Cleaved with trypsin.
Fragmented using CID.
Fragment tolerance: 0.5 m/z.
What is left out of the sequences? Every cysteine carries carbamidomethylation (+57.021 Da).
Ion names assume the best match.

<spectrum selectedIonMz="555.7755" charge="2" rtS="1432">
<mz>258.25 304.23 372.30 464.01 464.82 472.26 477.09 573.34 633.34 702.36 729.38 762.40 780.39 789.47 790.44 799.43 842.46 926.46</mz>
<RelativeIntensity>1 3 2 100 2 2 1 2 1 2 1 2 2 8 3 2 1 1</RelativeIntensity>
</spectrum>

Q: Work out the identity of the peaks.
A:
ion	m/z
b(3)-H2O	304.23
y(8)^2	464.01
y(4)	472.26
y(6)	702.36
y(7)	789.47
y(7) M+1	790.44

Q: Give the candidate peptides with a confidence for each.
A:
* SPHSETPVEK (high)

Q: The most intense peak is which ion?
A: The peak at m/z 464.01 is the ion y(8)^2, which here means the last 8 residues (HSETPVEK), charge 2+.

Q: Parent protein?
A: CBS domain-containing protein (Bd3203, Q6MIF6, Bdellovibrio bacteriovorus), residues 59 to 68.

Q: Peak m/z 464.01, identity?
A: For m/z 464.01, the assignment is y(8)^2: the last 8 residues (HSETPVEK), charge 2+.